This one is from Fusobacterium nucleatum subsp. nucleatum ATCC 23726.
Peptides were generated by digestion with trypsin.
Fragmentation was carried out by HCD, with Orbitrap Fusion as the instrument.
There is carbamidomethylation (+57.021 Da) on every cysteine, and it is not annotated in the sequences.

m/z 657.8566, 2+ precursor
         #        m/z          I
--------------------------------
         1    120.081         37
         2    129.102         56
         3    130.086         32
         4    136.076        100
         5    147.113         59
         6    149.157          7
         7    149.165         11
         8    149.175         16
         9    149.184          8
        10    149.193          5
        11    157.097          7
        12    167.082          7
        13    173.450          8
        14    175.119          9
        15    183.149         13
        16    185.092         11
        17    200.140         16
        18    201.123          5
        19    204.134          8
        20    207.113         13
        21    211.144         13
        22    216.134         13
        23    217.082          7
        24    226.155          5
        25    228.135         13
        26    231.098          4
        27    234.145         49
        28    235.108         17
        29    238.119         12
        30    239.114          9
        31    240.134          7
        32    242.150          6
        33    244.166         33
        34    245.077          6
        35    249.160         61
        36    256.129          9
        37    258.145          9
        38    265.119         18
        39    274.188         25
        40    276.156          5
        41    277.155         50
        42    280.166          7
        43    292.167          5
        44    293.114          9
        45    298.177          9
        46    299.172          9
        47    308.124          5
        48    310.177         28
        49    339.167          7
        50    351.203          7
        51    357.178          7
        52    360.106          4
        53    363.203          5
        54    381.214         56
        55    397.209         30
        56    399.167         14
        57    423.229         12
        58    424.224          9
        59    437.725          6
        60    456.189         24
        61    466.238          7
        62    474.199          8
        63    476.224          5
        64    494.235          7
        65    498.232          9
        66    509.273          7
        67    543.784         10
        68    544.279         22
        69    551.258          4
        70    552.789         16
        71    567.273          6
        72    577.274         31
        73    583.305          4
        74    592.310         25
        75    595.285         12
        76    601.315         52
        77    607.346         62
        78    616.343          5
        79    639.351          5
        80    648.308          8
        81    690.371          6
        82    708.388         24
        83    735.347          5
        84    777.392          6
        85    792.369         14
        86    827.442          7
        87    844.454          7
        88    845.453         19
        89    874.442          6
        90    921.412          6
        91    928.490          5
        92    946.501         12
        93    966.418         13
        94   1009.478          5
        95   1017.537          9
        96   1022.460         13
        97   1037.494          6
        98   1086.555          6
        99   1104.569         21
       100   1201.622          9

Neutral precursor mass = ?
Result 1313.699 Da; calc: (m/z − 1.00728) × 2.

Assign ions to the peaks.
y1-H2O: 129.102
y1-NH3: 130.086
immonium Y: 136.076
y1: 147.113
a2: 183.149
b2: 211.144
int(PSA-H2O): 238.119
int(PSA): 256.129
b3-H2O: 280.166
y2-H2O: 292.167
b3: 298.177
y2: 310.177
b4-H2O: 351.203
int(PSAT): 357.178
y3: 397.209
y7++: 423.229
int(PSATH): 494.235
y9++: 509.273
y10-H2O++: 543.784
y10-NH3++: 544.279
y10++: 552.789
y11-H2O++: 592.310
int(PSATHT): 595.285
y11++: 601.315
y5: 607.346
y6: 708.388
y7-H2O: 827.442
y7: 845.453
y8-H2O: 928.490
y8: 946.501
y9: 1017.537
y10-H2O: 1086.555
y10: 1104.569
y11: 1201.622

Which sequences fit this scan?
IPSATHTPISYK
How sure: high, 99%

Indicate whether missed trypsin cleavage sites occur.
No.

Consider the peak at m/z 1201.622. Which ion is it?
For m/z 1201.622, the assignment is y11: the last 11 residues (PSATHTPISYK), charge 1+.